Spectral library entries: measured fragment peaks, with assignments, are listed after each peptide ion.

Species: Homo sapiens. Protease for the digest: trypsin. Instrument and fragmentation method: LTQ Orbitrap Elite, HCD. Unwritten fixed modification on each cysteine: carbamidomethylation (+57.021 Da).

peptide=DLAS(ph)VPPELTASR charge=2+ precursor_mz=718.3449
129.102: 2%
141.102: 1%
159.077: 1% internal AS
175.119: 2% y1
183.113: 1%
201.124: 33% a2
212.139: 8%
227.103: 1% internal PE
229.118: 43% b2
240.134: 5%
254.150: 1%
255.171: 2%
262.150: 1% y2
282.145: 2% b3-18
283.165: 3%
284.124: 2%
298.141: 1%
300.155: 13% b3
324.156: 1% internal PPE
325.224: 1%
351.165: 2%
354.201: 1%
355.162: 3%
369.177: 49% b4-98
378.207: 4% y7-18^2
381.212: 1%
387.189: 3%
387.211: 4% y7^2
397.208: 3%
416.226: 1% y4-18
422.243: 1%
423.224: 1% internal VPPE
426.733: 26% y8-18^2
434.234: 3% y4
435.738: 36% y8^2
440.251: 15%
458.263: 1%
468.246: 8% b5-98
475.723: 3%
529.309: 2% y5-18
547.324: 4% y5
658.355: 3% y6-18
676.363: 2% y6
678.348: 1%
696.356: 1%
755.406: 6% y7-18
773.416: 16% y7
826.446: 1%
834.449: 3%
835.434: 2%
852.458: 58% y8-18
870.468: 100% y8
932.421: 2%
950.433: 18%
951.542: 3%
969.534: 5% y9
1038.561: 10% y10-98
1049.508: 1%
1056.564: 2%
1109.598: 10% y11-98
1136.537: 4% y10
Reliability: secure

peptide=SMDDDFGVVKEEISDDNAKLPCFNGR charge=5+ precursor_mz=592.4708
102.055: 6% E immonium
104.053: 6% M immonium
120.081: 45% F immonium
129.102: 50%
133.043: 5% C(cam) immonium
143.082: 53%
157.060: 3%
175.072: 4% internal SD-28
185.056: 6% internal SD-18
191.085: 67% a2
200.140: 8% internal AK
203.066: 15% internal SD
219.080: 22% b2
228.170: 5% internal VK
230.076: 4% internal DN
230.096: 3% internal PC-28
231.061: 13% internal DD
232.141: 10% y2
235.108: 4%
247.075: 3% internal MD
258.092: 4% internal PC
318.093: 5% internal SDD
334.106: 8% b3
345.105: 5% internal DDN
346.088: 17% internal DDD
346.183: 22% y3
375.671: 15% y6^2
387.186: 4% internal KEE
412.184: 4%
427.265: 4% internal NAKL
449.134: 5% b4
486.255: 4% internal VKEE
493.251: 21% y4
496.260: 6% y8^2
503.173: 4%
531.779: 6% y9^2
542.294: 4%
546.152: 4% b5-18
550.178: 4%
564.160: 12% b5
588.800: 11% y10^2
642.348: 6%
646.314: 12% y11^2
649.248: 4%
653.284: 10% y5
657.320: 4%
676.787: 3% b12^2
703.826: 12% y12^2
733.310: 4% y6-17
744.357: 6%
747.343: 12% y13^2
747.843: 12% y13^2 M+1
750.335: 100% y6
750.704: 5%
768.248: 6% b7
803.887: 3% y14^2
863.419: 31% y7
867.315: 3% b8
932.935: 4% y16^2
987.455: 4%
991.514: 7% y8
1005.458: 4%
1134.494: 8%
1352.558: 8% b12
Reliability: secure

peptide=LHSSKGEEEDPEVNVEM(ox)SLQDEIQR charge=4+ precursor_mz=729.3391
101.071: 10% Q immonium
102.055: 28% E immonium
117.066: 7%
129.103: 10%
136.076: 17%
166.062: 14%
173.129: 9%
175.119: 18% y1
186.124: 13% internal KG
213.088: 8% internal DP
214.118: 19% internal VN
217.065: 9% internal M(ox)S-18
223.155: 11% a2
227.102: 21% internal PE
234.126: 10%
235.076: 7% internal M(ox)S
251.150: 45% b2
259.077: 8%
277.085: 11% internal EM(ox)
286.155: 7%
303.177: 20% y2
326.173: 10%
346.109: 9%
416.260: 12% y3
440.213: 16% internal PEVN
545.303: 22% y4
556.745: 27% b10^2
605.787: 8%
613.259: 9%
656.306: 8%
660.330: 62% y5
660.800: 8%
669.793: 81% b12^2
705.343: 9%
719.329: 38% b13^2
762.869: 7%
767.349: 8% b14-18^2
767.835: 14% b14-17^2
771.361: 18% y6-17
772.386: 9%
776.346: 55% b14^2
776.850: 63% b14^2 M+1
788.389: 100% y6
790.406: 8%
825.885: 22% b15^2
862.366: 7%
890.411: 11% b16^2
890.903: 16%
901.471: 27% y7
948.451: 8%
971.505: 8%
988.502: 54% y8
990.533: 7%
998.484: 9%
1071.540: 16% y9-64
1072.573: 9%
1112.481: 35% b10
1114.524: 10%
1135.539: 25% y9
1200.584: 12% y10-64
1264.578: 15% y10
1338.619: 8%
1339.649: 8%
1437.720: 8%
Reliability: secure